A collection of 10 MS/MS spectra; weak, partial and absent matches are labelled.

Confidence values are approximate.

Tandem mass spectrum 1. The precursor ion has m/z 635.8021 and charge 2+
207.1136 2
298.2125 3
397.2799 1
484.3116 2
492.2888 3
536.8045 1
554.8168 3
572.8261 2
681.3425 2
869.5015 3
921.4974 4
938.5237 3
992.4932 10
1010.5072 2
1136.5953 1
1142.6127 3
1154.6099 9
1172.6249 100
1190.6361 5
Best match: SFS(+79.97)SQR(+6.02)PVDR(+6.02) (low, 45%); else S(+79.97)FSSQR(+6.02)PVDR(+6.02) (low, 40%); else anything else (very low, 15%)
Same sequence; the site is what is uncertain.
Species: Homo sapiens
Marked peaks (top candidate):
492.29	y4
869.50	y7 +SQR(+6.02)
938.52	y8-H3PO4
681.34	b6-H3PO4
992.49	b9-H3PO4
207.11	a2

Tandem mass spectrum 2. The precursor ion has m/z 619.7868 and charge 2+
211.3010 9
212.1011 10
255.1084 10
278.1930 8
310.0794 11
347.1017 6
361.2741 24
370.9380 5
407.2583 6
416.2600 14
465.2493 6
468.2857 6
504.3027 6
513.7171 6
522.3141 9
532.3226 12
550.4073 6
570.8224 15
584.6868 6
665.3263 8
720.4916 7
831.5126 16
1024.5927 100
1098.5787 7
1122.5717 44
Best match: QT(+79.97)PDS(+79.97)GK(+4.03)PLK(+4.03) (medium, 65%); else anything else (very low, 35%)
Marked peaks:
361.27	y3 +PLK(+4.03)
550.41	y5 +GK(+4.03)
465.25	y8++ +PDS(+79.97)
310.08	b2 +QT(+79.97)
831.51	y8-H3PO4
416.26	y8-H3PO4++
212.10	b2-H3PO4

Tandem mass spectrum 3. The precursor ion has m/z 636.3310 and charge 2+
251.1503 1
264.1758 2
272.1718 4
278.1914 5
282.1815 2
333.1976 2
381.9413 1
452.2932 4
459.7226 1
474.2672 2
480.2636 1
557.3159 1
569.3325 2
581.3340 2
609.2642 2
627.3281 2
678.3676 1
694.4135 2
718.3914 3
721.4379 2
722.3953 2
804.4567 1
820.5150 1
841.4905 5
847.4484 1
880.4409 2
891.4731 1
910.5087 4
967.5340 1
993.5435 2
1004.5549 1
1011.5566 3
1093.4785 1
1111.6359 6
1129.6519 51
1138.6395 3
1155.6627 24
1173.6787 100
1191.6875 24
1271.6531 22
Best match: R(+6.02)TS(+79.97)FLEGTLR(+6.02) (fairly high, 90%)
Molecular formula: C39[13C]12H87N16O19P
Backbone bonds with an ion: 5 of 9
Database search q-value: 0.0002
Species: Homo sapiens
Order not fixed by the main ion series: R1-T2, G7-R10
Marked peaks:
452.29	y4
581.33	y5 +E
694.41	y6 +L
841.49	y7 +F
264.18	b2 +R(+6.02)T
910.51	y8-H3PO4
1011.56	y9-H3PO4
333.20	b3-H3PO4
480.26	b4-H3PO4
722.40	b6-H3PO4
993.54	b9-H3PO4
627.33	precursor-H2O++
1271.65	precursor

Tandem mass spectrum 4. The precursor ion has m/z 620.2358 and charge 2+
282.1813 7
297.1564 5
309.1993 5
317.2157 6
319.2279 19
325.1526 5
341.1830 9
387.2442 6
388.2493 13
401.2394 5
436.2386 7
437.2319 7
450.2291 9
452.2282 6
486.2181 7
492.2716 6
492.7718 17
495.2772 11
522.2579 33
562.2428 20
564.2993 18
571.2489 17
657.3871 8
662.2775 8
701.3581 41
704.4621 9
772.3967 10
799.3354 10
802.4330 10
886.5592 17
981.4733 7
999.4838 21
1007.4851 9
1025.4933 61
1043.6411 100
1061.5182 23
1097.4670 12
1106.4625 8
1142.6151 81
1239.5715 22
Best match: S(+79.97)TTAHS(+79.97)WQR(+6.02) (low, 55%); else ST(+79.97)TAHS(+79.97)WQR(+6.02) (low, 40%)
Same sequence; the site is what is uncertain.
Species: Homo sapiens
Marked peaks (top candidate):
309.20	y2 +QR(+6.02)
495.28	y3 +W
662.28	y4 +S(+79.97)
799.34	y5 +H
486.22	y7++ +TA
564.30	y4-H3PO4
701.36	y5-H3PO4
772.40	y6-H3PO4
437.23	y7-H3PO4++
571.25	precursor-H3PO4++

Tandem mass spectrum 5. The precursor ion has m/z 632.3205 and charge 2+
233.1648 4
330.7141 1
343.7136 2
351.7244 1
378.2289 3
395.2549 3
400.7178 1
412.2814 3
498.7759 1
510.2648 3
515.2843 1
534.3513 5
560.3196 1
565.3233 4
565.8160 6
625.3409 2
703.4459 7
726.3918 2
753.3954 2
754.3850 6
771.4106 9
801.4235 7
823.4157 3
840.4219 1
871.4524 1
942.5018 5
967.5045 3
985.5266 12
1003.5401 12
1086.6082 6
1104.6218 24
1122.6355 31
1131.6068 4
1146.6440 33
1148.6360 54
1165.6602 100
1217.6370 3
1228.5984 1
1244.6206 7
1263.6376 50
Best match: FISDR(+6.02)ES(+79.97)R(+6.02)R(+6.02) (fairly high, 90%)
Molecular formula: C30[13C]18H81N18O19P
Backbone bonds with an ion: 3 of 8
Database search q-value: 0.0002
Species: Homo sapiens
Order not fixed by the main ion series: F1-D4, S7-R9
Marked peaks:
510.26	y3 +S(+79.97)R(+6.02)R(+6.02)
801.42	y5 +R(+6.02)E
625.34	b5
754.39	b6 +E
412.28	y3-H3PO4
703.45	y5-H3PO4
823.42	b7-H3PO4
985.53	b8-H3PO4
233.16	a2
726.39	a6
1263.64	precursor

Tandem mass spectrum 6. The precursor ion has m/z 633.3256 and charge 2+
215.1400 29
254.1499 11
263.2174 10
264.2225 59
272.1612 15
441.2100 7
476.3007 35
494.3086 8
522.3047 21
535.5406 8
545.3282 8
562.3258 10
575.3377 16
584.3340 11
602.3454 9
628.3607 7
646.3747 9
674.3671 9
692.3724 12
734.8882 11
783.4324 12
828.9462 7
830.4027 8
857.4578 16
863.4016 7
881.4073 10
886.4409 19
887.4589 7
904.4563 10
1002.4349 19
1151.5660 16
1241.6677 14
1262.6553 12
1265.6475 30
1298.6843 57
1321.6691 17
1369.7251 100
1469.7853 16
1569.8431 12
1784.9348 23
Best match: IGTLHTS(+79.97)PDLK(+4.03) (fairly high, 95%)
Molecular formula: C52H85[2H]4N14O20P
Backbone bonds with an ion: 5 of 10
Species: Homo sapiens
Order not fixed by the main ion series: I1-T3, T6-S7, P8-D9, L10-K11
Marked peaks:
264.22	y2 +LK(+4.03)
476.30	y4 +PD
881.41	y7 +HTS(+79.97)
441.21	y7++
272.16	b3 +IGT
522.30	b5 +LH
1002.43	b9
545.33	y5-H3PO4
646.37	y6-H3PO4
783.43	y7-H3PO4
863.40	y7-H2O
254.15	b3-H2O
692.37	b7-H3PO4
904.46	b9-H3PO4
494.31	a5
584.33	precursor-H3PO4++
1265.65	precursor

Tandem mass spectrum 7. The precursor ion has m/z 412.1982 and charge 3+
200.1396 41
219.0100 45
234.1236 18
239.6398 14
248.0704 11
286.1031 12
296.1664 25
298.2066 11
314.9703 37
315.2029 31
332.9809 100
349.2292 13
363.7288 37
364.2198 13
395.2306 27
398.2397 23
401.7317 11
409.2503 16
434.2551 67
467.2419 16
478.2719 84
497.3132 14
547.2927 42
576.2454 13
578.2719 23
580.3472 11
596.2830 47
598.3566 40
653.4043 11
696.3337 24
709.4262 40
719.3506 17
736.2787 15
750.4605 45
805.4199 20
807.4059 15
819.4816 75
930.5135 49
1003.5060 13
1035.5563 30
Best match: TSES(+79.97)PSK(+4.03)PGEK(+4.03) (low, 55%); else TS(+79.97)ESPSK(+4.03)PGEK(+4.03) (very low, 30%); else T(+79.97)SESPSK(+4.03)PGEK(+4.03) (very low, 15%)
Same sequence; the site is what is uncertain.
Species: Homo sapiens
Marked peaks (top candidate):
434.26	y4
653.40	y6 +SK(+4.03)
750.46	y7 +P
819.48	y8-H3PO4
1035.56	y10-H3PO4

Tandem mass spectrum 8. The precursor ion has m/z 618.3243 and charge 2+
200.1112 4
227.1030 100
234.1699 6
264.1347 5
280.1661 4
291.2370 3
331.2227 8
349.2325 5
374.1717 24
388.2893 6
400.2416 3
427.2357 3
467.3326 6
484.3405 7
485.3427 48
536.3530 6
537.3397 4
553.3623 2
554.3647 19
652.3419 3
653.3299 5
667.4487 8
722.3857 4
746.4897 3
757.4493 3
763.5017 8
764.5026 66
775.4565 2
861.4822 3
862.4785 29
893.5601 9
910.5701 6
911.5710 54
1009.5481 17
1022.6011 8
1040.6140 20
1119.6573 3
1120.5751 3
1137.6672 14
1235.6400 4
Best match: no confident match

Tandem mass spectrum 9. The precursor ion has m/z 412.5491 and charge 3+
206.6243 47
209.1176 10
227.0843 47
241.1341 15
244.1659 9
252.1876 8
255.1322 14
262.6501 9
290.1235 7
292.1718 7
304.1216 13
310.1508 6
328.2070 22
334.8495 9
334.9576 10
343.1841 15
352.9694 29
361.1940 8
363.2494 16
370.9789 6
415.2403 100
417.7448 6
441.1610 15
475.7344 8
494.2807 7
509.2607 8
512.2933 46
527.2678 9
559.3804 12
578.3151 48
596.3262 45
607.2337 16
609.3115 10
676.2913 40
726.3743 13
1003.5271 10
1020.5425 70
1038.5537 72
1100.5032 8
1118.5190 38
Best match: ITAHSS(+79.97)PPLTK(+4.03) (low, 40%); else anything else (low, 60%)
Marked peaks:
252.19	y2 +TK(+4.03)
559.38	y5 +PPL
726.37	y6 +S(+79.97)
475.73	y8++ +HS

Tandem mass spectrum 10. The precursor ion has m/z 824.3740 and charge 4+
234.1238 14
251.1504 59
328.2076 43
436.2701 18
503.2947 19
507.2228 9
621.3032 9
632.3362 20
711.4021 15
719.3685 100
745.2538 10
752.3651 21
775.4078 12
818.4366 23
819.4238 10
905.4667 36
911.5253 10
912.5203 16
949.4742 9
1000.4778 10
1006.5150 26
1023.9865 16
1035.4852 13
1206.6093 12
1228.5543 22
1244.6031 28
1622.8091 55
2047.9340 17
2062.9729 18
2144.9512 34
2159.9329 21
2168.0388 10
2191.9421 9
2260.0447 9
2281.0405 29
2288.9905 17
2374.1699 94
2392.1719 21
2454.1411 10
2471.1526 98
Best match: LHPVLQKPS(+79.97)VFGNDSDDDDETSVSESLQR (low, 60%); else LHPVLQKPSVFGNDS(+79.97)DDDDETSVSESLQR (very low, 30%)
Same sequence; the site is what is uncertain.
Species: Homo sapiens
Marked peaks (top candidate):
503.29	y4
632.34	y5 +E
719.37	y6 +S
818.44	y7 +V
905.47	y8 +S
1006.52	y9 +T
251.15	b2 +LH
2159.93	b19
2288.99	b20 +E

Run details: Organism of origin: Homo sapiens. The peptides result from digestion with trypsin. Acquisition instrument: Q Exactive HF-X. Fragments with a clear isotope pattern were recalculated as singly charged ions.